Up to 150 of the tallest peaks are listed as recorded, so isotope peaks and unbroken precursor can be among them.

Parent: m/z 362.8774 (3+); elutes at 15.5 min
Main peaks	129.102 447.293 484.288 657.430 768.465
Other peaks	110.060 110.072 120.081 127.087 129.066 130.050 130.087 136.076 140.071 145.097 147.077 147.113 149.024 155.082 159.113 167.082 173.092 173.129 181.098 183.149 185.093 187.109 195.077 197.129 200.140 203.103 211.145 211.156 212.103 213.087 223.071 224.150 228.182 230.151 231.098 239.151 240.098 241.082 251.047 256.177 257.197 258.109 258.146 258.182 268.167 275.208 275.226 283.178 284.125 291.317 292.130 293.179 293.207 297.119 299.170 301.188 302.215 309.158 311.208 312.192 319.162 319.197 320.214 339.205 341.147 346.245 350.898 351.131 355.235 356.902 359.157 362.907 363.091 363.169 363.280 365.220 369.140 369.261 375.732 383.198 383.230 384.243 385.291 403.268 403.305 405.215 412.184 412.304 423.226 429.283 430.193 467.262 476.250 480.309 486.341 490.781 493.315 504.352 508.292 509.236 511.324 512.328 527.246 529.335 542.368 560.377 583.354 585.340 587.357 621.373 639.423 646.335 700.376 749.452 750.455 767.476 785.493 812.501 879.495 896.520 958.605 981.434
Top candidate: ATEQPLTAKK (0.99)
Chemical formula: C47H83N13O16; Precursor mass error: +2.1 ppm; Bonds covered: 9 of 9; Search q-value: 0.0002; Protein match: Nucleotide exchange factor SIL1 (SIL1, Q9H173); Organism: Homo sapiens
Fragment ions: y1-H2O = 129.102 | y1-NH3 = 130.087 | a2 = 145.097 | y1 = 147.113 | b2-H2O = 155.082 | b2 = 173.092 | internal-PL-CO = 183.149 | internal-AK = 200.140 | internal-TE-CO = 203.103 | internal-PL = 211.145 | internal-TE-H2O = 213.087 | y4++ = 224.150 | internal-TE = 231.098 | internal-EQ-H2O = 240.098 | y2-H2O = 257.197 | internal-EQ = 258.109 | y2-NH3 = 258.182 | y2 = 275.208 | internal-TAK-H2O = 283.178 | b3-H2O = 284.125 | internal-TAK = 301.188 | internal-PLT = 312.192 | y6-H2O++ = 320.214 | internal-QPL = 339.205 | internal-TEQ-H2O = 341.147 | y3 = 346.245 | internal-TEQ = 359.157 | internal-PLTA = 383.230 | y7-H2O++ = 384.243 | b4-H2O = 412.184 | y4-H2O = 429.283 | b4 = 430.193 | y4 = 447.293 | y9++ = 508.292 | b5-H2O = 509.236 | internal-PLTAK = 511.324 | internal-PLTAK isotope = 512.328 | b5 = 527.246 | y5-H2O = 542.368 | y5 = 560.377 | y6-H2O = 639.423 | y6 = 657.430 | y7-H2O = 767.476 | y7-NH3 = 768.465 | y7 = 785.493 | y8-H2O = 896.520
Apparently also in the isolation window: RVLDVTKKK, charge 3, m/z 362.91; its peaks: b2 = 256.177 | b3 = 369.261 | y3 = 403.305 | b4 = 484.288 | y4 = 504.352 | b5 = 583.354 | b7 = 812.501

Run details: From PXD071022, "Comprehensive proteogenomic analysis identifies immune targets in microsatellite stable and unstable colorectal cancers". Origin (species): Homo sapiens. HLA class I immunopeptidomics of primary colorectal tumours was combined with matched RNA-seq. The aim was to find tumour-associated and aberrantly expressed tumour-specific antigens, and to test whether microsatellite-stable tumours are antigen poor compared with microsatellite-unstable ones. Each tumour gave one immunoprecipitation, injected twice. Conditions of this sample: material: primary tumor tissue (colon); clinical group: gastrointestinal stromal tumor; extract: HLA class I peptides (W6/32 immunoprecipitation). No protease was added before measurement. Data were collected on Orbitrap Ascend.